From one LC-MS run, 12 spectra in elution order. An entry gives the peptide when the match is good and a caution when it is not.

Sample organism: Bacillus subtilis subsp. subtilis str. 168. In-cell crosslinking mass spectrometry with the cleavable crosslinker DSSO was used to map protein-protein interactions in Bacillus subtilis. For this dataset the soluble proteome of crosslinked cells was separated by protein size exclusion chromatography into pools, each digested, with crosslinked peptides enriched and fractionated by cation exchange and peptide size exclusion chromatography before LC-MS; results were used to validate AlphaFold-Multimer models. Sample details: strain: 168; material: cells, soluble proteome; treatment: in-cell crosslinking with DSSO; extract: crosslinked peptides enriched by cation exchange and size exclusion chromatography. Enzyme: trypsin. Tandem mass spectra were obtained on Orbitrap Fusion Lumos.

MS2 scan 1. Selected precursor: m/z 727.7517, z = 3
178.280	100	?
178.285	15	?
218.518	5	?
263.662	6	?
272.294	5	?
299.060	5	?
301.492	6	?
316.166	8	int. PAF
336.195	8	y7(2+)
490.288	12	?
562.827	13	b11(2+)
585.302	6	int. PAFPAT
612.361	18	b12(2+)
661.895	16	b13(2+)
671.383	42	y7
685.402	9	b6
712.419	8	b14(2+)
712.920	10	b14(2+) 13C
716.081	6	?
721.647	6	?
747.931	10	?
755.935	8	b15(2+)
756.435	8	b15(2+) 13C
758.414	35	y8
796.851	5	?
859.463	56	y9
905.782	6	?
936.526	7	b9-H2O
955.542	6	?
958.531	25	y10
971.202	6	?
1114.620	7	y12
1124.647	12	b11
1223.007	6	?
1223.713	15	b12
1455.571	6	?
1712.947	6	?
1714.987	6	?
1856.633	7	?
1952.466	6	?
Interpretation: KQIPAFPATIGVVTSPTGAAVR - 90%
Backbone bonds with an ion: 7 of 21

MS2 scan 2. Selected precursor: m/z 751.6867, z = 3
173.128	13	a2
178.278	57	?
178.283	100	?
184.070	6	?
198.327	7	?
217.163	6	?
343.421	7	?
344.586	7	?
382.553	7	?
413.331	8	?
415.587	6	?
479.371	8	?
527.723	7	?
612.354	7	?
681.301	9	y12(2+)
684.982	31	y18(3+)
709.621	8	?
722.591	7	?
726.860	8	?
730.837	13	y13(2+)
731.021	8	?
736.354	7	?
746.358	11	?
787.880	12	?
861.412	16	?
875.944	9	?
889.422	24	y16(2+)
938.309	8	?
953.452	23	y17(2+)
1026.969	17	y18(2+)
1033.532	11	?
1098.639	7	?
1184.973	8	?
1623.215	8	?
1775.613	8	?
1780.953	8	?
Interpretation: SLM(+15.99)QGFIVSDYSDRFSEGAK - 90%
Backbone bonds with an ion: 5 of 19

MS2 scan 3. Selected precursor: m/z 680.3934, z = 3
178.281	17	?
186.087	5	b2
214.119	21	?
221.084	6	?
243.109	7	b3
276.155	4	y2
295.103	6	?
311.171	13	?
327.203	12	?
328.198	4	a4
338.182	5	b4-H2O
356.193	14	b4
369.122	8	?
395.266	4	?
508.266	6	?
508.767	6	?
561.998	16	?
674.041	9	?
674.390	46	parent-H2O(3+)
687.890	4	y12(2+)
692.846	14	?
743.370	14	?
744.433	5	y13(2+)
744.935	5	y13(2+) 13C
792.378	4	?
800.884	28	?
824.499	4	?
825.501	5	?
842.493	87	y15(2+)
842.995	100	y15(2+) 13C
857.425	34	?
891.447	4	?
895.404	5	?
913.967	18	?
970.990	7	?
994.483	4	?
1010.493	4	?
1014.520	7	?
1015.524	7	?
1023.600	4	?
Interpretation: QGGIPVIRPLQGTVYLAEK - 90%
Backbone bonds with an ion: 6 of 18

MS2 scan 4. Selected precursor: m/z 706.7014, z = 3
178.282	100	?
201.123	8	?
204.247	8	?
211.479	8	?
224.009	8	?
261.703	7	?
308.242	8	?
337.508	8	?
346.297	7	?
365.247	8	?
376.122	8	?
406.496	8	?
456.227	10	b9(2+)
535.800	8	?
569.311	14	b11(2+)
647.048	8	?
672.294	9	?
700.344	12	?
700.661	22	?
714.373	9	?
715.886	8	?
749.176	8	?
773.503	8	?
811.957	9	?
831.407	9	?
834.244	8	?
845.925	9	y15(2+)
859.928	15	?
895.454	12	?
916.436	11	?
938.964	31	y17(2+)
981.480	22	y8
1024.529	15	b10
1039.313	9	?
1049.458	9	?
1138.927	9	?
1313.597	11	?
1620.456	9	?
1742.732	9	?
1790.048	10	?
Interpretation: LKGEPGAEELIGEC[+71.0371]YAVLR - 90%

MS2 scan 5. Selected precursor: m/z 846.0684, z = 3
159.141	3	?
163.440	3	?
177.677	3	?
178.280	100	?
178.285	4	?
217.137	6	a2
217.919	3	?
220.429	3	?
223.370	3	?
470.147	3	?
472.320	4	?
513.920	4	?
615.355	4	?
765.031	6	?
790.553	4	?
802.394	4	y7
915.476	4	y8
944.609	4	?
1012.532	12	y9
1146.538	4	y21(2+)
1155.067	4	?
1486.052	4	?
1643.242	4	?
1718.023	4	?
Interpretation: MIYGM(+15.99)EANLVDDGVPIAYNAAHR - 55%; or M(+15.99)IYGMEANLVDDGVPIAYNAAHR - 5%
The doubt is over which residue is modified.

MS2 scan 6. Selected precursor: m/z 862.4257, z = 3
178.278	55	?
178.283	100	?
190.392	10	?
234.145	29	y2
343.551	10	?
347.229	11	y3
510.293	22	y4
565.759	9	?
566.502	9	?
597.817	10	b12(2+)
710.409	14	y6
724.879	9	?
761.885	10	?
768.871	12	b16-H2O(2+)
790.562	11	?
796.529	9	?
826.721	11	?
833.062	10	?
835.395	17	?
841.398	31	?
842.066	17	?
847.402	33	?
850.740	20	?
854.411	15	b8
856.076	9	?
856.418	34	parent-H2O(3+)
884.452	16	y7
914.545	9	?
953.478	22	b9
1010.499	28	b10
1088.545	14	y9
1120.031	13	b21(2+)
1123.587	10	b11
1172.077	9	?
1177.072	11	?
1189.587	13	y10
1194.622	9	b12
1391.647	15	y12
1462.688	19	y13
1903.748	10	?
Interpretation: RDNTNGPVVGIASDTGFC[+71.0371]SIYISK - 90%

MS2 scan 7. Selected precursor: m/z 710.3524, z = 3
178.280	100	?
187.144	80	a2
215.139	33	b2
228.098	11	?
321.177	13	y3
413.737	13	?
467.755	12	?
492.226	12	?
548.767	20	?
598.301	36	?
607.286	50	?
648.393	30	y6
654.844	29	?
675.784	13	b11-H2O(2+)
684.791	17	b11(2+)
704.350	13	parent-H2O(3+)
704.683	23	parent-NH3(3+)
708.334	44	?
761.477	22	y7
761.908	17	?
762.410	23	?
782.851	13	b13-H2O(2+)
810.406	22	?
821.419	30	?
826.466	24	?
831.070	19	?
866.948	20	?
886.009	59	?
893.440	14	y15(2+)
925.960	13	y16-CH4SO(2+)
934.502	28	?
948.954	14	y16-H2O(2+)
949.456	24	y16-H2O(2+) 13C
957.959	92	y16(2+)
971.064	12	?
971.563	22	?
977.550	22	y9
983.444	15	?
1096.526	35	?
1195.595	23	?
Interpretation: TLEDRNFEM(+15.99)DTLTLLSSK - 90%
Backbone bonds with an ion: 6 of 17
Probably mixed in: SVSESHDIQLVIITGMSGAGK (3+), giving y7 607.286, y8 708.334, y9 821.419, y10 934.502, b9 983.444, b10 1096.526, b11 1195.595

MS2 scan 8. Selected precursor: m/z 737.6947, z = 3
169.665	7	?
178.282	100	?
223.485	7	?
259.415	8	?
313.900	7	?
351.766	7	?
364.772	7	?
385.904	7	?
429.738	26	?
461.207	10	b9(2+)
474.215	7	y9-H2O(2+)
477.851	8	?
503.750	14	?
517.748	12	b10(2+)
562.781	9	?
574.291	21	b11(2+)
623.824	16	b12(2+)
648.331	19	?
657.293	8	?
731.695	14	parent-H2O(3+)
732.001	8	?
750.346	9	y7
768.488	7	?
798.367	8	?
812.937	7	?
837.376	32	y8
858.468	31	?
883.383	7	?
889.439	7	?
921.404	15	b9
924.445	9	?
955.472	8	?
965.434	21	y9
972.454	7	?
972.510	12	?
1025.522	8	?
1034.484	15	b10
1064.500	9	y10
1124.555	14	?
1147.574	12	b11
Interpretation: GQGEHSPLDILVQSANMSAEK - 90%
Backbone bonds with an ion: 6 of 20

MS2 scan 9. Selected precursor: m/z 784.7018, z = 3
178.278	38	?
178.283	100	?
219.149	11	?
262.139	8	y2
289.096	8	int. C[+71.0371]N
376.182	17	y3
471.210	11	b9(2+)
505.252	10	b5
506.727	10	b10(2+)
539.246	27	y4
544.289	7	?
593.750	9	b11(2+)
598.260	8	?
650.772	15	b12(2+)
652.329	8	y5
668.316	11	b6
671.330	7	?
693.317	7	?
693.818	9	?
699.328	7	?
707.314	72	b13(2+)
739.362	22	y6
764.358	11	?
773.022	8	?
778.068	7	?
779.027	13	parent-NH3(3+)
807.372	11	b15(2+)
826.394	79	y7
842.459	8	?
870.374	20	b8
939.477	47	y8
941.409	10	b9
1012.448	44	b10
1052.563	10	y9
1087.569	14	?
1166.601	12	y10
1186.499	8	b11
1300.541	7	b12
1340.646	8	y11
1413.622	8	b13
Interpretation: RGGAYYSDAAC[+71.0371]NLISSIYNDK - 90%

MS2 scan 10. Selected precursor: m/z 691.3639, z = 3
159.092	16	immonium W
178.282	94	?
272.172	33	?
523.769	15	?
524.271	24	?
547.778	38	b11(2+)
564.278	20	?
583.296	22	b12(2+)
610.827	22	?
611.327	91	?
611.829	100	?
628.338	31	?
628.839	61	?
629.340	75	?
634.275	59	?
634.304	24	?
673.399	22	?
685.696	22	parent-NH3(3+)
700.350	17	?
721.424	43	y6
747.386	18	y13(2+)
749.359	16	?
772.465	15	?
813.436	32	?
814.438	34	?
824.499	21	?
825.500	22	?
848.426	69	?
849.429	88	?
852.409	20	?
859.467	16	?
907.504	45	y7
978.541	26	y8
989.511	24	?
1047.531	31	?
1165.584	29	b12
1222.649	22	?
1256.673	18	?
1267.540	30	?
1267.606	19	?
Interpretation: LGALHSEGLSEAWANIYLK - 60%

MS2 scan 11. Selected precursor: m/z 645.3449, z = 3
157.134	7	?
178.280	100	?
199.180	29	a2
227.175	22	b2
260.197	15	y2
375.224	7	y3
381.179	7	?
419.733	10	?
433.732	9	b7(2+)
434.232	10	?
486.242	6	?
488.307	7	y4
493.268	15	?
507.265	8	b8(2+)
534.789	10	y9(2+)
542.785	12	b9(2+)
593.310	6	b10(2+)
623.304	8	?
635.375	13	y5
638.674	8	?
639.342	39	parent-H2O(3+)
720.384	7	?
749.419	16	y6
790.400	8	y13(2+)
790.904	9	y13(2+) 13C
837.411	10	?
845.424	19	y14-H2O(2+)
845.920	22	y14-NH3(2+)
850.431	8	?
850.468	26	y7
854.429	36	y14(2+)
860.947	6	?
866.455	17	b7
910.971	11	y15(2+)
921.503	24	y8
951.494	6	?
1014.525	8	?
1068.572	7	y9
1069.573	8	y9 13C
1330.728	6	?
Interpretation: LLQC[+71.0371]HSLFATNFLDLK - 90%

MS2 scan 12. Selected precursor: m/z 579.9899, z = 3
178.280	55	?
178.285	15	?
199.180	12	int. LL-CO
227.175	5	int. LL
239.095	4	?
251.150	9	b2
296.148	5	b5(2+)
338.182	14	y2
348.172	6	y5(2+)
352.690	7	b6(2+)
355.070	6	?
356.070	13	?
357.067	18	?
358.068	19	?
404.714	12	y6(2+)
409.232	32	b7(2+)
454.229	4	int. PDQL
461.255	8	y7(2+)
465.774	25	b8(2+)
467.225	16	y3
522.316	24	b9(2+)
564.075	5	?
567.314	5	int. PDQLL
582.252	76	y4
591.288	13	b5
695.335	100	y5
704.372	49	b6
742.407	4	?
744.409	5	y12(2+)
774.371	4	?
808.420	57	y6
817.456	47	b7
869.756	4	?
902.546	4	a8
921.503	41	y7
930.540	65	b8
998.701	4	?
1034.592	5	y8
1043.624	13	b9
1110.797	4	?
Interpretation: IHPDQLLLLIDEYR - 99%
Backbone bonds with an ion: 9 of 13